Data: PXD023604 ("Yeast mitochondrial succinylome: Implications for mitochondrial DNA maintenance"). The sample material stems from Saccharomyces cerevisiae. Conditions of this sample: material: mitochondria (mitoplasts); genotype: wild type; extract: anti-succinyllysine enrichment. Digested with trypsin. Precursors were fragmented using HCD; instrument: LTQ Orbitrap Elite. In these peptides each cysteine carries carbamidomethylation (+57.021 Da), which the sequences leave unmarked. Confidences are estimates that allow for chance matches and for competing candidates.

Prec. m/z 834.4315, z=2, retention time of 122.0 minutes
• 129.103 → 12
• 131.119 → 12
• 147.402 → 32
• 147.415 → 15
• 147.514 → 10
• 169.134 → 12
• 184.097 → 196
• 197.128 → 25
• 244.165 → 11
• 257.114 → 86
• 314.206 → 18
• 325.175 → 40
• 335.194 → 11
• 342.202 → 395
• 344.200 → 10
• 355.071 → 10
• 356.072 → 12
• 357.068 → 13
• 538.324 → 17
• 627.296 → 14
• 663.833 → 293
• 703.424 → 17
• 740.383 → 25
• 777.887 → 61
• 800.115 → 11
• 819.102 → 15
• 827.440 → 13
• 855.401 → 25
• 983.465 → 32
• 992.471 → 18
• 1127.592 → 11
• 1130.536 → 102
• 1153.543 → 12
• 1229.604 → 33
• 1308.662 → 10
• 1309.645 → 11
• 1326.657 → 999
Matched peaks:
- y1-H2O, 129.10
- int. PV-CO, 169.13
- int. PV, 197.13
- a2, 314.21
- b2-NH3, 325.18
- y3, 335.19
- b2, 342.20
- int. PVF, 344.20
- b4, 538.32
- y5, 627.30
- y11(2+), 663.83
- y6, 740.38
- y12(2+), 777.89
- y8, 983.47
- y9, 1130.54
- y10, 1229.60
- y11, 1326.66
Shortlist: {"LK(succ)PVFQDLYESTK": "90%"}
Mods: succinylation on K2
Bond coverage: 8 of 12
Organism: Saccharomyces cerevisiae
Observed mass: 1666.848 Da
Termini: one end was not made by the enzyme
Order not fixed by the main ion series: Q6-D7, Y9-E10, S11-K13